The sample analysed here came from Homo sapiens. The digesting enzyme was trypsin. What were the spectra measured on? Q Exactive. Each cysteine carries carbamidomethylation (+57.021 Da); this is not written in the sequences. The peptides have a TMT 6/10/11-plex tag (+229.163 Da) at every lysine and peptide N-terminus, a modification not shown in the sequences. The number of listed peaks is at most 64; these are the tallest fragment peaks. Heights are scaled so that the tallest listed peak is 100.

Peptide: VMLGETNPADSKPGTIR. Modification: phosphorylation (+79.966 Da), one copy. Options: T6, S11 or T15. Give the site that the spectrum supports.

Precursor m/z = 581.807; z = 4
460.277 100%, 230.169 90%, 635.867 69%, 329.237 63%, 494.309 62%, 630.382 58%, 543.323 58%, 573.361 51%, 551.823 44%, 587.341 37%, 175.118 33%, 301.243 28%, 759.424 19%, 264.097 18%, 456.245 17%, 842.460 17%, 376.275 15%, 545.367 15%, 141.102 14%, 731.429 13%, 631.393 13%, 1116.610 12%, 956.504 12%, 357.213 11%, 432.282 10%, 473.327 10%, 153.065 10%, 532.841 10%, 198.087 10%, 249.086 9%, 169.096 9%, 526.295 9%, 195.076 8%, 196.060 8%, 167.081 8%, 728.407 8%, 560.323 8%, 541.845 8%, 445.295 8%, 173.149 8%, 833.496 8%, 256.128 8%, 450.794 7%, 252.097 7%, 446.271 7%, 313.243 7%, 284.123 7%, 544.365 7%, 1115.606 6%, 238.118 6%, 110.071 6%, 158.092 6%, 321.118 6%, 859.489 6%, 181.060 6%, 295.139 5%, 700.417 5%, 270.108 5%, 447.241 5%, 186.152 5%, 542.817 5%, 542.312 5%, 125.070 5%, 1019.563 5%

The site is T6: VMLGET(+79.97)NPADSKPGTIR. The assignment to T6 agrees with y7^2 at 494.309, y8^2 at 551.823 and y10^2 at 635.867, while the assignment to S11 does not. ion(s): y7^2 at 494.309, y5 at 543.323 and y10^2 at 635.867 | fits: T6 | does not fit: T15.

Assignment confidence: secure
Fragment annotation: 141.102 (internal PA-CO); 158.092 (y1-NH3); 169.096 (internal PA); 175.118 (y1); 230.169 (tag ion); 238.118 (internal PGT-H2O); 256.128 (internal PGT); 284.123 (internal PAD); 301.243 (a1); 329.237 (b1); 432.282 (a2); 445.295 (internal SK); 446.271 (y4); 450.794 (y6^2); 460.277 (b2); 494.309 (y7^2); 526.295 (y5-NH3); 542.312 (internal DSK-H2O); 542.817 (y8-H2O^2); 543.323 (y5); 545.367 (a3); 551.823 (y8^2); 560.323 (internal DSK); 573.361 (b3); 587.341 (y9^2); 630.382 (b4); 635.867 (y10^2); 728.407 (internal PADSK); 731.429 (a5); 759.424 (b5); 842.460 (b6-H3PO4); 956.504 (b7-H3PO4)